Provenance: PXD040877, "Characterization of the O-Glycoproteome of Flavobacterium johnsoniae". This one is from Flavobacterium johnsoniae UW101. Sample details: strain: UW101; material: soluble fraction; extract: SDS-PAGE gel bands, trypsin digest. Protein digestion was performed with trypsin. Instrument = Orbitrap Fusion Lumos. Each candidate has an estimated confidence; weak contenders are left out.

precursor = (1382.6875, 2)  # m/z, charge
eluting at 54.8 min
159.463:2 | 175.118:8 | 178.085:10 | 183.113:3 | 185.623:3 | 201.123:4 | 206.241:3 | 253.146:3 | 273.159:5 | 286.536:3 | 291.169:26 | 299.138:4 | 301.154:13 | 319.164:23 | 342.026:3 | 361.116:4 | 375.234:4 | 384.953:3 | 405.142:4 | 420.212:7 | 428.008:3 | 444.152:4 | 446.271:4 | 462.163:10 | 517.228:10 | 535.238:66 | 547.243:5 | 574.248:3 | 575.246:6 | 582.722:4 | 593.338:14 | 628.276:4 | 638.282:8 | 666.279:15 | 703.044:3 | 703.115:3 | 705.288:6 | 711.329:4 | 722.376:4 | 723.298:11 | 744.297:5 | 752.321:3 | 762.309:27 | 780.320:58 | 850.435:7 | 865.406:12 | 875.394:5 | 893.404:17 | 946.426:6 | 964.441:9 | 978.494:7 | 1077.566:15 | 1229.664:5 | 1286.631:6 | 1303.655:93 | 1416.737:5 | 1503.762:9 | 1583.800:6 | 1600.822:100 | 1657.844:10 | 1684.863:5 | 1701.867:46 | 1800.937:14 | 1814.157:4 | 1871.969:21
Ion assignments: 175.118 y1, 375.234 y3, 446.271 y4, 593.338 y5, 722.376 y6, 850.435 y7, 978.494 y8, 1077.566 y9, 1303.655 y11, 1416.737 y12, 1503.762 y13, 1600.822 y14, 1701.867 y15, 1800.937 y16, 1871.969 y17, 319.164 b2, 420.212 b3, 535.238 b4, 666.279 b5, 723.298 b6, 780.320 b7, 893.404 b8, 964.441 b9, 1286.631 y11-NH3, 1583.800 y14-NH3, 1684.863 y15-NH3, 301.154 b2-H2O, 517.228 b4-H2O, 705.288 b6-H2O, 762.309 b7-H2O, 875.394 b8-H2O, 946.426 b9-H2O, 178.085 a1, 291.169 a2, 638.282 a5, 752.321 a7, 865.406 a8, 183.113 int. VT-H2O, 201.123 int. VT, 361.116 int. DMGG, 405.142 int. TDMG, 711.329 int. PEVQQE
Call: (+42.01)-YITDMGGIAVTPSIPEVQQEFASLR (probable, 90%)
Calculated monoisotopic mass: 2763.3789 Da; Precursor mass error: -6.7 ppm; Bond coverage: 21 of 24; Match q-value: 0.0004; Protein: Ferritin (Fjoh_0690, A5FM49); Residues: 69-93; Protein's organism: Flavobacterium johnsoniae; Order not fixed by the main ion series: Y1-I2, P15-E16, S23-L24